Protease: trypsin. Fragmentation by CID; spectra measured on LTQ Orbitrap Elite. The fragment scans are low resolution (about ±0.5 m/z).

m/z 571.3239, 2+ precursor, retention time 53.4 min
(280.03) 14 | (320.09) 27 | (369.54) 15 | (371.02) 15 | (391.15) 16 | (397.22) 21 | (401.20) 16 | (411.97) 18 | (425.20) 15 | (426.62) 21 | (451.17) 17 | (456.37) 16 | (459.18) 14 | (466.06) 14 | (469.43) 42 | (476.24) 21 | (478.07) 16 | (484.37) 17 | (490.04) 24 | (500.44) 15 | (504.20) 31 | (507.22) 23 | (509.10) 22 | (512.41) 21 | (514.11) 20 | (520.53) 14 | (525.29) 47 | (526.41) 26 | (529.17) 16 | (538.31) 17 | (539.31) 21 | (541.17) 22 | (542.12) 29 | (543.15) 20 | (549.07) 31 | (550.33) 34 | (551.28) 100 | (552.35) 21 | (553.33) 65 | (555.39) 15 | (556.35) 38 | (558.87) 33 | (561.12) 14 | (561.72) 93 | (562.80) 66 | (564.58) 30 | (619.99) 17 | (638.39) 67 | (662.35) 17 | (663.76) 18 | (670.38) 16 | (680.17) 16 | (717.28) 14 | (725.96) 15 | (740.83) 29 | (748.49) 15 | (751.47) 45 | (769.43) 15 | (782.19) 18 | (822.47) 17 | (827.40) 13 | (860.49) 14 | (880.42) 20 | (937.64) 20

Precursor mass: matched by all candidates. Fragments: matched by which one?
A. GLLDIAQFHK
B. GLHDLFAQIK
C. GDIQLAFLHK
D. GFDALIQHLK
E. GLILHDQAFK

The answer is D.

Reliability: firm
Peak annotations:
* 638.39 = y5
* 525.29 = y4
* 751.47 = y6
* 469.43 = y8++
* 504.20 = b5
* 320.09 = b3
* 397.22 = y3
* 937.64 = y8
* 411.97 = y7++
* 822.47 = y7
* 391.15 = b4